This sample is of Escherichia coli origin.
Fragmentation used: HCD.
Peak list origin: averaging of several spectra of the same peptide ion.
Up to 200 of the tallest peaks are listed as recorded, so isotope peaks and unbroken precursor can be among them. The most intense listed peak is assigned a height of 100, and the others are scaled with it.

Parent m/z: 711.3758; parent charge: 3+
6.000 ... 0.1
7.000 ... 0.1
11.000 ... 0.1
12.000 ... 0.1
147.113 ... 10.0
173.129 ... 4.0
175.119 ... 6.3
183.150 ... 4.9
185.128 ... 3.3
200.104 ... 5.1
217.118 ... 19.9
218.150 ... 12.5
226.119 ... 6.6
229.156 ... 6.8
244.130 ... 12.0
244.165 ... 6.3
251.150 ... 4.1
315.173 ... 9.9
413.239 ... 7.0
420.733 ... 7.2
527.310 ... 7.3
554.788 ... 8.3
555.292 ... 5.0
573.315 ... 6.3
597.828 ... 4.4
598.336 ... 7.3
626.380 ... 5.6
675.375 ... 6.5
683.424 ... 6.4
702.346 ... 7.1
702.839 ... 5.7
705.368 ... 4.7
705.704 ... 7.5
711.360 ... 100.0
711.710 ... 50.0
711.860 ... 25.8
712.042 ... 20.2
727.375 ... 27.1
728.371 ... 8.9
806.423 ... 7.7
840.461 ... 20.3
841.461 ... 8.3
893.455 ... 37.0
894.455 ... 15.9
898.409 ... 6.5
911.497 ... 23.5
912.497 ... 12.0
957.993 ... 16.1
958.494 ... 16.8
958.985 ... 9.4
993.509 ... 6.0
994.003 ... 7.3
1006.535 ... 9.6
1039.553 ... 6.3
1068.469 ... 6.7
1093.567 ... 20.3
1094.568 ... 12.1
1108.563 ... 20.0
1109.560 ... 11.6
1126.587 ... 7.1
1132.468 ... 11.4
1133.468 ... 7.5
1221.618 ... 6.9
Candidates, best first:
1. VVRGDAELAQSISMTRAEAK, 0.99
Theoretical neutral mass: 2131.1056 Da
Share of listed intensity explained: 52%
Cleavages seen: 11 of 19
Protein's organism: Escherichia coli
Peaks accounted for:
mz,ion
147.113,y(1)
185.128,LA internal
200.104,AQ internal
218.150,y(2)
420.733,b(8)²⁺
554.788,b(11)-H2O²⁺
555.292,b(11)-H2O²⁺ isotope
598.336,b(6)
675.375,y(6)
705.368,precursor-H2O³⁺
705.704,precursor-NH3³⁺
727.375,b(7)
728.371,b(7) isotope
806.423,y(7)
840.461,b(8)
841.461,b(8) isotope
893.455,y(8)
894.455,y(8) isotope
911.497,b(9)
912.497,b(9) isotope
957.993,b(18)²⁺
958.494,b(18)²⁺ isotope
958.985,b(18)²⁺ 2nd isotope
993.509,b(19)²⁺
994.003,b(19)²⁺ isotope
1006.535,y(9)
1039.553,b(10)
1093.567,y(10)
1094.568,y(10) isotope
1108.563,b(11)-H2O
1109.560,b(11)-H2O isotope
1126.587,b(11)
1221.618,y(11)